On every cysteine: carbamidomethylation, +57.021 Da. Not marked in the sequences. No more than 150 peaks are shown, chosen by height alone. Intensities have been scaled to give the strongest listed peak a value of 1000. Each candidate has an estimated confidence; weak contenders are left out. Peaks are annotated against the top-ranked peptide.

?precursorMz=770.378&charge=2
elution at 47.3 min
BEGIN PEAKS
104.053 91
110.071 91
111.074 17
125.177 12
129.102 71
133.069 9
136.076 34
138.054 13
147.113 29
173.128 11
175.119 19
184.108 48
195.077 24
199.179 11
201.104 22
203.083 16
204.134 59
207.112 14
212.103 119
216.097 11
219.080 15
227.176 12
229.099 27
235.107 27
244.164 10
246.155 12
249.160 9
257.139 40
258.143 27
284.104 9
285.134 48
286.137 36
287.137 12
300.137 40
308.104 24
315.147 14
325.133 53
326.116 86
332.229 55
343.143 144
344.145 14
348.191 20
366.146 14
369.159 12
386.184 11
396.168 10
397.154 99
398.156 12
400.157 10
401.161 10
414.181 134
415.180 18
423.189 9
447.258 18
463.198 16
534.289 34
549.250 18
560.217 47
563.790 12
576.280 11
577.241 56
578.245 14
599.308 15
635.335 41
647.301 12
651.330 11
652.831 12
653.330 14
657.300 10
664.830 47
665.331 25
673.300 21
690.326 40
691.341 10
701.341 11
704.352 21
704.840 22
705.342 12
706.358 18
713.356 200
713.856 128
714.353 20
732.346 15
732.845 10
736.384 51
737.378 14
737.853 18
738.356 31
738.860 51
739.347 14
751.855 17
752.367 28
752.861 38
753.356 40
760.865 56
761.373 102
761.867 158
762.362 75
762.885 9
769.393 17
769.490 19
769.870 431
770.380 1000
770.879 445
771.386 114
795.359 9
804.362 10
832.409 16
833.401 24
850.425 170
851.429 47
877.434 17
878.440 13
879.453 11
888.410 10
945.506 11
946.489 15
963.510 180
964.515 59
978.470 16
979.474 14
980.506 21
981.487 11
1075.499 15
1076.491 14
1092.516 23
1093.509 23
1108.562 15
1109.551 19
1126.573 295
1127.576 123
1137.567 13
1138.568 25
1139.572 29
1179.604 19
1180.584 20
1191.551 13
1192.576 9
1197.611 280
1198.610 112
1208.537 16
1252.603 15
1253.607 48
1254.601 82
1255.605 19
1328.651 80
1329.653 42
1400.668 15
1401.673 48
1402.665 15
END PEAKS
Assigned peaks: [(104.053, "immonium M"), (129.102, "y1-18"), (136.076, "immonium Y"), (147.113, "y1"), (184.108, "a2"), (195.077, "b2-17"), (201.104, "internal PM-28"), (203.083, "internal MA"), (204.134, "y2"), (207.112, "internal AY-28"), (212.103, "b2"), (216.097, "internal NT"), (229.099, "internal PM"), (235.107, "internal AY"), (300.137, "internal PMA"), (315.147, "a3"), (325.133, "b3-18"), (326.116, "b3-17"), (332.229, "y3"), (343.143, "b3"), (344.145, "b3 isotope"), (348.191, "internal AYL"), (366.146, "internal MAY"), (386.184, "a4"), (396.168, "b4-18"), (397.154, "b4-17"), (398.156, "b4-17 isotope"), (414.181, "b4"), (415.180, "b4 isotope"), (447.258, "y4"), (463.198, "internal PMAY"), (534.289, "y5"), (549.250, "a5"), (560.217, "b5-17"), (563.790, "y10^2+"), (577.241, "b5"), (578.245, "b5 isotope"), (599.308, "y11^2+"), (635.335, "y6"), (664.830, "y12^2+"), (665.331, "y12^2+ isotope"), (673.300, "b6-17"), (690.326, "b6"), (704.352, "y13-18^2+"), (704.840, "y13-17^2+"), (705.342, "y13-17^2+ isotope"), (713.356, "y13^2+"), (713.856, "y13^2+ isotope"), (714.353, "y13^2+ 2nd isotope"), (736.384, "y7"), (761.373, "precursor-18^2+"), (761.867, "precursor-17^2+"), (762.362, "precursor-17^2+ isotope"), (770.380, "precursor^2+"), (770.879, "precursor^2+ isotope"), (771.386, "precursor^2+ 2nd isotope"), (832.409, "y8-18"), (833.401, "y8-17"), (850.425, "y8"), (851.429, "y8 isotope"), (945.506, "y9-18"), (946.489, "y9-17"), (963.510, "y9"), (964.515, "y9 isotope"), (1108.562, "y10-18"), (1109.551, "y10-17"), (1126.573, "y10"), (1127.576, "y10 isotope"), (1179.604, "y11-18"), (1180.584, "y11-17"), (1197.611, "y11"), (1198.610, "y11 isotope"), (1328.651, "y12"), (1329.653, "y12 isotope")]
Match: NPMAYLNTTSDKGK 99%
Bond coverage: 13 of 13
Stretches of unproven order: none

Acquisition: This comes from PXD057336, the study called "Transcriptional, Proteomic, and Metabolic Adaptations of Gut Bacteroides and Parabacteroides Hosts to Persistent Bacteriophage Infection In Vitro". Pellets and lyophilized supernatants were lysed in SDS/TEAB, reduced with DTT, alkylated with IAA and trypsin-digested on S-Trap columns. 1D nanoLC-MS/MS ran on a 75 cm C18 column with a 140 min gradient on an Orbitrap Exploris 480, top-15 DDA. The protease used was trypsin. Acquisition: HCD on Orbitrap Exploris 480.